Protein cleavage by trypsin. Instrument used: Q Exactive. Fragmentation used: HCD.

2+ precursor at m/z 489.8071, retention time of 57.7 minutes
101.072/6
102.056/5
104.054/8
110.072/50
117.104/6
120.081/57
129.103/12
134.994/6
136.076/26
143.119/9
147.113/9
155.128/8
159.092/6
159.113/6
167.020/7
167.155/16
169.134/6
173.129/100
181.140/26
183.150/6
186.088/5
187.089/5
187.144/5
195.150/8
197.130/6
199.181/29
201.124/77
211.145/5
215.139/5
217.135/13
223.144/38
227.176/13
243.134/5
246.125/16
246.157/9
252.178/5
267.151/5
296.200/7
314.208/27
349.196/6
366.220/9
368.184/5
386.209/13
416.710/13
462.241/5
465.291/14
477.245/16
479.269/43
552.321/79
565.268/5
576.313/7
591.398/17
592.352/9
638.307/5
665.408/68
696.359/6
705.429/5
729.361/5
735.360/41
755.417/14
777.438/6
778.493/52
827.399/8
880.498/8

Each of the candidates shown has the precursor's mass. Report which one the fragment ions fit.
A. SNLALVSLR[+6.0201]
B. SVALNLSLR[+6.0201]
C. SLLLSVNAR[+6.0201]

Answer: C

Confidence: 99%
Peak identities: 173.129 [a2], 181.140 [y1], 186.088 [internal NA], 199.181 [internal LL-CO], 201.124 [b2], 227.176 [internal LL], 252.178 [y2], 296.200 [b3-H2O], 314.208 [b3], 349.196 [y3-NH3], 366.220 [y3], 465.291 [y4], 552.321 [y5], 665.408 [y6], 778.493 [y7]